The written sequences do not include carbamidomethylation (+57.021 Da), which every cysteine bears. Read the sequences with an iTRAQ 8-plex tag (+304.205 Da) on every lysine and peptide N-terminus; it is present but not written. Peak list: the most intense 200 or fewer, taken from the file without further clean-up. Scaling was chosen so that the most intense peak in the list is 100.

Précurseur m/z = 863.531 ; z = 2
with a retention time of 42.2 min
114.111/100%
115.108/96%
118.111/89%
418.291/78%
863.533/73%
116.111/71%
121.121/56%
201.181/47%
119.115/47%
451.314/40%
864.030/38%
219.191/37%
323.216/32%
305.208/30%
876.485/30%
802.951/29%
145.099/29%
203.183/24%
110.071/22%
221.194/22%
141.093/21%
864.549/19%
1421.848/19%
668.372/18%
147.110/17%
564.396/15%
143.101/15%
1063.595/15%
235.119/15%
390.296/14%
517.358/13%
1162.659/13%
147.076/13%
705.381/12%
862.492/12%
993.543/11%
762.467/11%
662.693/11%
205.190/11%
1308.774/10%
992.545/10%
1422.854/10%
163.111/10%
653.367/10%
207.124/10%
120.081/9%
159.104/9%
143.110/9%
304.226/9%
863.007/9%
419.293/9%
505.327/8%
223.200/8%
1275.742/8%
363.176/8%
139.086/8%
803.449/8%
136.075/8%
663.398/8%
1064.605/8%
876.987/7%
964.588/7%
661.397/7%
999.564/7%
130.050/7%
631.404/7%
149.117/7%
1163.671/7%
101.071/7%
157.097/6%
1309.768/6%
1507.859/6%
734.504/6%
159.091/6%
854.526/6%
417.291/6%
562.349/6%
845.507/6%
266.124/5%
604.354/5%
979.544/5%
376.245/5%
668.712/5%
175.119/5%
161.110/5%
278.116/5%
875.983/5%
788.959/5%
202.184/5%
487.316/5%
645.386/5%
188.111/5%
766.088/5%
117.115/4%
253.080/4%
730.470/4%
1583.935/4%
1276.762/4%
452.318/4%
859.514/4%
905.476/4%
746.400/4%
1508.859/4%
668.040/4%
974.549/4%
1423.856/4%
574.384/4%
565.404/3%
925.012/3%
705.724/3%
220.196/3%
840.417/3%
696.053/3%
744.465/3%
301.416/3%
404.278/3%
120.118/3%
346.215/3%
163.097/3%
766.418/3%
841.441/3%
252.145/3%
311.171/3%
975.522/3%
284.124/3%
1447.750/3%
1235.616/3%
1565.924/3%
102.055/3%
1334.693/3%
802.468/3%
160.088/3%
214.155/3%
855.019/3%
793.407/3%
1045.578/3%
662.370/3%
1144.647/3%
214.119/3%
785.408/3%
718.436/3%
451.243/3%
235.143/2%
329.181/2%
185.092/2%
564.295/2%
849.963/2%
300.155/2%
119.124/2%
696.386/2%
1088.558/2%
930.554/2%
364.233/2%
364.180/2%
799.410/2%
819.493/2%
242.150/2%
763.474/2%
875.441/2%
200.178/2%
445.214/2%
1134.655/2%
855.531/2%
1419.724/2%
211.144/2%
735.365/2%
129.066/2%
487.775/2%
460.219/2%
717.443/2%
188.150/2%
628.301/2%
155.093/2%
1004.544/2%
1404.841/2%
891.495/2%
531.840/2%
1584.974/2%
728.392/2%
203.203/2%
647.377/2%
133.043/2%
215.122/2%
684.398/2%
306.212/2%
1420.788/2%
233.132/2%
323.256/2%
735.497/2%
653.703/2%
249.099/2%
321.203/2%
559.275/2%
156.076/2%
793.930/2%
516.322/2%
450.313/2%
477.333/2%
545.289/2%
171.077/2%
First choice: LSGTVTEAVLK, confident, 99%
Mods: only the fixed ones | Elemental formula: C63[13C]14H136N18[15N]2O23 | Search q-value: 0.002 | Source protein: Fibronectin type-III domain-containing protein (C7M84_005575, A0A3R7SUM1) | Location: 571-581 | Organism: Penaeus vannamei | Observed mass: 1725.047 Da
Fragment annotation: imm E = 102.055 | reporter = 114.111 | reporter = 115.108 | reporter = 116.111 | reporter = 117.115 | reporter = 118.111 | reporter = 119.115 | reporter = 120.118 | reporter = 121.121 | int(EAV) = 300.155 | a1 = 390.296 | b1 = 418.291 | b1 M+1 = 419.293 | y1 = 451.314 | y1 M+1 = 452.318 | a2 = 477.333 | b2-18 = 487.316 | b2 = 505.327 | b3 = 562.349 | y2 = 564.396 | y2 M+1 = 565.404 | b4-18 = 645.386 | b4 = 663.398 | y4 = 734.504 | b5-18 = 744.465 | b5 = 762.467 | b5 M+1 = 763.474 | b6-18 = 845.507 | p-18^2 = 854.526 | p^2 = 863.533 | p^2 M+1 = 864.030 | y6 = 964.588 | b7-18 = 974.549 | b7 = 992.545 | b7 M+1 = 993.543 | b8-18 = 1045.578 | b8 = 1063.595 | b8 M+1 = 1064.605 | a9 = 1134.655 | b9-18 = 1144.647 | b9 = 1162.659 | b9 M+1 = 1163.671 | b10 = 1275.742 | y10 = 1308.774 | y10 M+1 = 1309.768

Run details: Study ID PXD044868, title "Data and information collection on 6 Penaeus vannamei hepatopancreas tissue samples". Sample: Penaeus vannamei. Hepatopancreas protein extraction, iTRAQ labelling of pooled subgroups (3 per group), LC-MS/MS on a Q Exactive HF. The sample: material: hepatopancreas; treatment: white spot syndrome virus infection; time: 12 h post infection. Cleaved with trypsin. The data come from Q Exactive HF.